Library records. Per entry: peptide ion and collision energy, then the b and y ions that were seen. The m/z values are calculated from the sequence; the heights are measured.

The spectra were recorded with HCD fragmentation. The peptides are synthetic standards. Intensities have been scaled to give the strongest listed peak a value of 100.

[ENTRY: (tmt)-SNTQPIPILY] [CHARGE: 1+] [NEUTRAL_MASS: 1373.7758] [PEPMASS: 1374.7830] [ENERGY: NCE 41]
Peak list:
182.081 | 2 (y1)
295.165 | 5 (y2)
317.202 | 22 (b1)
431.245 | 43 (b2)
505.302 | 5 (y4)
532.293 | 59 (b3)
660.351 | 100 (b4)
757.404 | 16 (b5)
870.488 | 8 (b6)

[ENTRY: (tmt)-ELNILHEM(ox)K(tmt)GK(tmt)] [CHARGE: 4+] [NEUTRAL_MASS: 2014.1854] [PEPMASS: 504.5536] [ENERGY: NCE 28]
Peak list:
376.276 | 5 (y1)
395.781 | 10 (y3^2+)
401.902 | 55 (y6^3+)
433.297 | 5 (y2)
439.597 | 15 (y7^3+)
469.299 | 30 (y4^2+)
472.297 | 5 (b2)
475.287 | 30 (b6^2+)
533.820 | 75 (y5^2+)
539.808 | 20 (b7^2+)
586.340 | 70 (b3)
602.350 | 100 (y6^2+)
658.892 | 15 (y7^2+)
699.424 | 70 (b4)
812.508 | 40 (b5)

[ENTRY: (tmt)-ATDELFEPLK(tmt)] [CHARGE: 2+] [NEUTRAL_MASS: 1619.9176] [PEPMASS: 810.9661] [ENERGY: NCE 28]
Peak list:
301.207 | 17 (b1)
376.276 | 32 (y1)
402.255 | 8 (b2)
489.360 | 3 (y2)
517.282 | 62 (b3)
586.413 | 100 (y3)
646.325 | 24 (b4)
715.455 | 22 (y4)
759.409 | 28 (b5)
862.524 | 22 (y5)
906.477 | 22 (b6)
975.608 | 13 (y6)
1035.520 | 60 (b7)
1104.650 | 30 (y7)
1245.656 | 9 (b9)
1320.725 | 8 (y9)

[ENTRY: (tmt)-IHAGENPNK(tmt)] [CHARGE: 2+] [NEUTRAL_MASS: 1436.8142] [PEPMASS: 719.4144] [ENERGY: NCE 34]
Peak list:
343.254 | 74 (b1)
376.276 | 100 (y1)
480.313 | 35 (b2)
548.291 | 72 (y8^2+)
551.350 | 31 (b3)
587.371 | 56 (y3)
608.372 | 16 (b4)
701.414 | 48 (y4)
737.414 | 26 (b5)
851.457 | 30 (b6)
887.478 | 60 (y6)
958.516 | 46 (y7)
1095.574 | 58 (y8)

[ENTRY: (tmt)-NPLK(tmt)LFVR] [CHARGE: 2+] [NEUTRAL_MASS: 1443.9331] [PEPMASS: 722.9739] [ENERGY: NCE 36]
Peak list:
175.119 | 56 (y1)
274.187 | 5 (y2)
344.213 | 95 (b1)
421.256 | 6 (y3)
441.266 | 5 (b2)
456.308 | 13 (b4^2+)
512.850 | 15 (b5^2+)
534.340 | 6 (y4)
551.371 | 40 (y7^2+)
554.350 | 10 (b3)
586.384 | 38 (b6^2+)
635.918 | 28 (b7^2+)
891.598 | 9 (y5)
911.608 | 11 (b4)
1004.682 | 5 (y6)
1024.692 | 11 (b5)
1101.735 | 100 (y7)
1171.760 | 17 (b6)
1270.829 | 33 (b7)

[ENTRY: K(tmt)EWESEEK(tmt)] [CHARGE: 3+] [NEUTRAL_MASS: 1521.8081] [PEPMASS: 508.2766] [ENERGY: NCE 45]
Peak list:
244.158 | 2 (b2^2+)
376.276 | 63 (y1)
487.308 | 100 (b2)
505.318 | 45 (y2)
634.361 | 9 (y3)
673.387 | 16 (b3)
721.393 | 18 (y4)
802.430 | 3 (b4)
850.436 | 2 (y5)

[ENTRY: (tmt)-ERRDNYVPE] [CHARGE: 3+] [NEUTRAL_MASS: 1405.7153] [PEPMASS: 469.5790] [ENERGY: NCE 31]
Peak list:
148.060 | 1 (y1)
245.113 | 100 (y2)
336.211 | 3 (b3^2+)
344.182 | 1 (y3)
359.213 | 4 (b1)
393.725 | 8 (b4^2+)
450.746 | 10 (b5^2+)
515.314 | 2 (b2)
524.762 | 5 (y8^2+)
532.278 | 39 (b6^2+)
581.812 | 57 (b7^2+)

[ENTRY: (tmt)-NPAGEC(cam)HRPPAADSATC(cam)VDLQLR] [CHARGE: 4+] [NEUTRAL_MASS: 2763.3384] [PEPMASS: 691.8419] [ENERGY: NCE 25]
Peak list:
175.119 | 10 (y1)
288.203 | 10 (y2)
344.213 | 6 (b1)
372.224 | 4 (y6^2+)
416.262 | 17 (y3)
452.239 | 22 (y7^2+)
472.905 | 3 (b11^3+)
496.584 | 6 (b12^3+)
498.232 | 1 (b7^2+)
502.763 | 26 (y8^2+)
512.303 | 1 (b3)
529.346 | 28 (y4)
534.926 | 20 (b13^3+)
538.282 | 3 (y9^2+)
563.937 | 39 (b14^3+)
569.324 | 3 (b4)
576.283 | 14 (b8^2+)
587.616 | 36 (b15^3+)
621.299 | 36 (b16^3+)
639.311 | 7 (y11^2+)
644.373 | 100 (y5)
673.335 | 1 (b10^2+)
674.642 | 9 (b17^3+)
698.367 | 7 (b5)
707.665 | 3 (b18^3+)
708.854 | 6 (b11^2+)
743.441 | 71 (y6)
746.007 | 12 (b19^3+)
801.886 | 29 (b13^2+)
826.388 | 3 (b21^3+)
845.402 | 22 (b14^2+)
858.398 | 4 (b6)
880.920 | 61 (b15^2+)
903.472 | 64 (y7)
931.444 | 22 (b16^2+)
1004.519 | 42 (y8)
1011.460 | 7 (b17^2+)
1075.556 | 6 (y9)

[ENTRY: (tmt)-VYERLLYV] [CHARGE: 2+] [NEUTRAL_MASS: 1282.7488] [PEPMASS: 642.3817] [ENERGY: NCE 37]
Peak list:
118.086 | 7 (y1)
281.150 | 65 (y2)
329.239 | 76 (b1)
389.226 | 100 (b4^2+)
445.768 | 27 (b5^2+)
492.302 | 61 (b2)
502.311 | 68 (b6^2+)
583.842 | 61 (b7^2+)
621.345 | 54 (b3)
663.419 | 31 (y5)
792.461 | 11 (y6)
955.525 | 62 (y7)

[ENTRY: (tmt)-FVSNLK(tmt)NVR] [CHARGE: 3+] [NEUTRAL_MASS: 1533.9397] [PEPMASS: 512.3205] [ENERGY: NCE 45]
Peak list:
175.119 | 100 (y1)
274.187 | 11 (y2)
377.239 | 72 (b1)
388.230 | 10 (y3)
476.307 | 47 (b2)
530.327 | 11 (y7^2+)
563.339 | 35 (b3)
574.366 | 24 (b6^2+)
579.861 | 13 (y8^2+)
631.387 | 14 (b7^2+)
677.382 | 51 (b4)
745.488 | 4 (y4)
790.466 | 20 (b5)
1059.647 | 21 (y7)
1158.716 | 12 (y8)

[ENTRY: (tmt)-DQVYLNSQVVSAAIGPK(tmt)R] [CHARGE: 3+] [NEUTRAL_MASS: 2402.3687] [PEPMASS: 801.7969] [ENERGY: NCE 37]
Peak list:
175.119 | 36 (y1)
343.729 | 14 (y4^2+)
345.197 | 49 (b1)
400.271 | 10 (y5^2+)
435.790 | 5 (y6^2+)
471.308 | 7 (y7^2+)
473.256 | 44 (b2)
514.824 | 10 (y8^2+)
564.359 | 18 (y9^2+)
572.324 | 79 (b3)
613.893 | 10 (y10^2+)
629.430 | 7 (y3)
686.451 | 34 (y4)
735.387 | 100 (b4)
778.460 | 20 (y13^2+)
799.535 | 15 (y5)
848.472 | 60 (b5)
870.572 | 22 (y6)
916.533 | 16 (y15^2+)
941.609 | 26 (y7)
962.514 | 37 (b6)
1028.641 | 67 (y8)
1030.097 | 11 (y17^2+)
1049.547 | 24 (b7)
1115.136 | 15 (b17^2+)
1127.710 | 58 (y9)
1177.605 | 27 (b8)
1226.778 | 25 (y10)
1276.673 | 13 (b9)
1441.869 | 13 (y12)
1555.912 | 12 (y13)
1668.996 | 5 (y14)

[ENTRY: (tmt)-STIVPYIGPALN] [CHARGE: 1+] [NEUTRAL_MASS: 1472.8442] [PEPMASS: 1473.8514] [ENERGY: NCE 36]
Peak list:
133.061 | 1 (y1)
246.145 | 3 (y2)
317.202 | 11 (b1)
414.235 | 5 (y4)
418.250 | 49 (b2)
471.256 | 4 (y5)
531.334 | 100 (b3)
630.402 | 87 (b4)
727.455 | 9 (b5)
844.456 | 2 (y8)
890.518 | 19 (b6)
1003.603 | 4 (b7)
1060.624 | 2 (b8)

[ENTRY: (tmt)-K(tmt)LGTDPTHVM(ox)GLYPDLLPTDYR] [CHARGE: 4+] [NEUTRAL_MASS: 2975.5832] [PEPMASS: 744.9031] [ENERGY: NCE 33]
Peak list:
175.119 | 14 (y1)
294.218 | 6 (b1^2+)
338.182 | 97 (y2)
436.927 | 37 (b8^3+)
453.209 | 6 (y3)
469.950 | 17 (b9^3+)
487.308 | 100 (b5^2+)
518.962 | 40 (b10^3+)
537.969 | 83 (b11^3+)
554.257 | 3 (y4)
575.664 | 46 (b12^3+)
586.358 | 57 (b7^2+)
630.018 | 20 (b13^3+)
651.310 | 71 (y5)
654.887 | 43 (b8^2+)
700.711 | 9 (b15^3+)
704.422 | 17 (b9^2+)
738.406 | 3 (b16^3+)
764.394 | 14 (y6)
777.939 | 3 (b10^2+)
806.450 | 6 (b11^2+)
862.992 | 11 (b12^2+)
877.478 | 23 (y7)
944.524 | 9 (b13^2+)
973.608 | 14 (b5)
992.505 | 9 (y8)
1050.564 | 6 (b15^2+)
1089.557 | 69 (y9)
1252.621 | 14 (y10)
1422.726 | 6 (y12)